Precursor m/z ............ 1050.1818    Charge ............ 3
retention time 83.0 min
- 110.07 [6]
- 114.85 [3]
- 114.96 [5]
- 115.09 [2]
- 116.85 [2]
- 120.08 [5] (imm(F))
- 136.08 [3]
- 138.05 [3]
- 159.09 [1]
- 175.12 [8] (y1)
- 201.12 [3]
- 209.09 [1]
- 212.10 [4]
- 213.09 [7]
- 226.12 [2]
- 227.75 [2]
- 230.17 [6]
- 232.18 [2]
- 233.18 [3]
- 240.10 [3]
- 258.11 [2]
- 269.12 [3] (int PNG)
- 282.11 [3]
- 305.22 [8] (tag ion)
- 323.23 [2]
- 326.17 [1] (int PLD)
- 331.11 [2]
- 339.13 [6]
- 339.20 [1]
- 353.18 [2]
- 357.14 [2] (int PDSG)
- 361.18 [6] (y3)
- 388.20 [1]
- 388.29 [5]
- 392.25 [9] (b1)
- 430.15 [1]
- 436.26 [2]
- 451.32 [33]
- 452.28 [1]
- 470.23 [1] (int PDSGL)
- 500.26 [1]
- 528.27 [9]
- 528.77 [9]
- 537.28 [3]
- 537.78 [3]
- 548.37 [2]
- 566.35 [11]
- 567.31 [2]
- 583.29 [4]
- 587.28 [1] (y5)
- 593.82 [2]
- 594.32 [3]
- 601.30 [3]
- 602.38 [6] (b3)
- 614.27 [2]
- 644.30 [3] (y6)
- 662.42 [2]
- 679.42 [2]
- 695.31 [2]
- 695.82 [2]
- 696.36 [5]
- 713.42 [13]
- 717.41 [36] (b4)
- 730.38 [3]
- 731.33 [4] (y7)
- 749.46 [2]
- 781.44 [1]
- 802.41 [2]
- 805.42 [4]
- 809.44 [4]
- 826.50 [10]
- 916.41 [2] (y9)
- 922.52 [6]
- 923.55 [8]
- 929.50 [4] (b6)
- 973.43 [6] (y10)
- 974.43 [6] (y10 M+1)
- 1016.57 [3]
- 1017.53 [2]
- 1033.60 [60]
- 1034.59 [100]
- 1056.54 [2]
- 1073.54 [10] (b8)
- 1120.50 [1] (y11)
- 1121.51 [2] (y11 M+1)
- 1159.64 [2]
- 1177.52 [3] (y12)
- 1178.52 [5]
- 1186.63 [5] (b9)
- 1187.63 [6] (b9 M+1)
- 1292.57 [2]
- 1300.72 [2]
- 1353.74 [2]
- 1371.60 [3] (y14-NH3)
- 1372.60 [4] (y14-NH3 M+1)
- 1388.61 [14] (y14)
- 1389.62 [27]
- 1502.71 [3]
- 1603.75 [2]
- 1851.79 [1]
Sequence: (tmtpro)-SPLDPDSGLLSC(cam)TLPNGFGGQSGPEGER, very strong, 99%
Mods: a TMTpro tag on the N-terminus and carbamidomethylation on C12
Backbone bonds with an ion: 16 of 27

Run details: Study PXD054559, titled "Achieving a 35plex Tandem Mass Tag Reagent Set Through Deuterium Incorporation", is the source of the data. The analysed material came from Homo sapiens. Sample conditions: material: cells. The proteins underwent trypsin digestion. Spectra were acquired by HCD fragmentation.